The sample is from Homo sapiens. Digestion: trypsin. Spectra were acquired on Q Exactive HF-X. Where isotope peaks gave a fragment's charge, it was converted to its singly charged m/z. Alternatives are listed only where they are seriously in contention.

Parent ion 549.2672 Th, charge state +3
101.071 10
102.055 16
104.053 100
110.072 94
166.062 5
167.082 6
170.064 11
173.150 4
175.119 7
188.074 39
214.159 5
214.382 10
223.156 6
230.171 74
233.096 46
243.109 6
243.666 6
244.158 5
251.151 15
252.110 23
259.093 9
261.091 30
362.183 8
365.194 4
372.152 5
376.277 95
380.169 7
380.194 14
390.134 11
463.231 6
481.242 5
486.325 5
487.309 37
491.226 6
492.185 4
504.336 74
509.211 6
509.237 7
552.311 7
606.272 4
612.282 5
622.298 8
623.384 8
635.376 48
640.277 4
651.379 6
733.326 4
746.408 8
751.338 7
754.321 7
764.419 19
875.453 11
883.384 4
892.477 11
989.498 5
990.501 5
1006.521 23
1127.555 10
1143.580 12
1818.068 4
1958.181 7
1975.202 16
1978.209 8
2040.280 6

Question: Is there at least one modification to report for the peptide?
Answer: Yes (a TMT 6/10/11-plex tag on K11).

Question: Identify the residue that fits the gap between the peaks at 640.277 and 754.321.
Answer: Gap 114.044: asparagine (N), residue mass 114.043.

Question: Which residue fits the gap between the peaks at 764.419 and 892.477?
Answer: Subtraction gives 128.058, which matches the residue mass of glutamine (Q) (128.059).

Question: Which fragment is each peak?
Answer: Imm-Q 101.071; Imm-E 102.055; Imm-M 104.053; Imm-H 110.072; internal LH-CO 223.156; whole tag 230.171; a2 233.096; internal NQ 243.109; y2-NH3^2 244.158; internal LH 251.151; internal HN 252.110; internal EE 259.093; b2 261.091; internal ELH-H2O 362.183; internal LHN 365.194; internal NQE 372.152; y1 376.277; internal HNQ 380.169; internal ELH 380.194; b3 390.134; y2-H2O 486.325; y2-NH3 487.309; y2 504.336; internal HNQE 509.211; internal EELH 509.237; a5 612.282; y3 635.376; b5 640.277; y4-H2O 746.408; b6 754.321; y4 764.419; y5-NH3 875.453; y5 892.477; y6-NH3 989.498; y6-NH3 isotope 990.501; y6 1006.521; y7 1143.580

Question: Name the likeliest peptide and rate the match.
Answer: MEELHNQEMQK(tmt)
Confidence: 99%

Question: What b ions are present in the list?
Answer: b2, b3, b5 and b6.